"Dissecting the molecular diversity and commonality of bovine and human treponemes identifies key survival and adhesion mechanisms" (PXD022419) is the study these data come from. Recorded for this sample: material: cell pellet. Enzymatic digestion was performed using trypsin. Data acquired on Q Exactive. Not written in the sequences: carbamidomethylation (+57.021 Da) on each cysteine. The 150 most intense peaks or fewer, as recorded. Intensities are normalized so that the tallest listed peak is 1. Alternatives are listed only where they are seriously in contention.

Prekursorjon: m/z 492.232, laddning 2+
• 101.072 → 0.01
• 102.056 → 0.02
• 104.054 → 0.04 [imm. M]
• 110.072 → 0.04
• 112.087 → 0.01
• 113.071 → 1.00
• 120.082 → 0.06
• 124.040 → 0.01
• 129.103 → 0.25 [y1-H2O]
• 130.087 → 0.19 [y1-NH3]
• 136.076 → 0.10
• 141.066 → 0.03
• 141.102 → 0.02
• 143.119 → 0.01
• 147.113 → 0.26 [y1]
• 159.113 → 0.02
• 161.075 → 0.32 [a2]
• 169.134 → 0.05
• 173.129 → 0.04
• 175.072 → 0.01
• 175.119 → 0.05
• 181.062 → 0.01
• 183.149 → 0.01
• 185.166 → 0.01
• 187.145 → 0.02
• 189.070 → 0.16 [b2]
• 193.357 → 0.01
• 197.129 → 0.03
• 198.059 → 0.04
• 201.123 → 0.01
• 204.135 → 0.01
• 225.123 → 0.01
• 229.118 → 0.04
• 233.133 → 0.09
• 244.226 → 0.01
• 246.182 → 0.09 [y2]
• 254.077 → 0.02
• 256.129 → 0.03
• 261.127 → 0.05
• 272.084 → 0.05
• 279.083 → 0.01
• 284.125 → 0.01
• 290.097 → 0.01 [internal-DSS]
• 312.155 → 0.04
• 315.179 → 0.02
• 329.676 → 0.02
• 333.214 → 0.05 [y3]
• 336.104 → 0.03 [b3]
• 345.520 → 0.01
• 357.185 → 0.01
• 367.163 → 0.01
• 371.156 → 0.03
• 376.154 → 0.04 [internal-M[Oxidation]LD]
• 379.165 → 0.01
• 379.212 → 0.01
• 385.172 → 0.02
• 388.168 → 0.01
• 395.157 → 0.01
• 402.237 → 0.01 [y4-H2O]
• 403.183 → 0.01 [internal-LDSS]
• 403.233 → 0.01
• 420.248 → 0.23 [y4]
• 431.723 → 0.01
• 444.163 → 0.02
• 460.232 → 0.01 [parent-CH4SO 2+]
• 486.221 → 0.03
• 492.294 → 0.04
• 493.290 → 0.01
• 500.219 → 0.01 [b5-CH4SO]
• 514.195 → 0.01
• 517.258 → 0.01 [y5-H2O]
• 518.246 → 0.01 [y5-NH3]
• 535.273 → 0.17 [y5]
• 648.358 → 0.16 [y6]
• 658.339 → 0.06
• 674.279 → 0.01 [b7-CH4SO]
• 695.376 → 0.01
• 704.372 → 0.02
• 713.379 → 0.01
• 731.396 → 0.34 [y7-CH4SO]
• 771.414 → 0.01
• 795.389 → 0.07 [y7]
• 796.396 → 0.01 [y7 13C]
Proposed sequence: GMM[Oxidation]LDSSVK
Certainty: 99%
Mods: oxidation on M3
Calculated mass: 982.4464 Da
Matched intensity: 51%
Neutral mass: 982.449 Da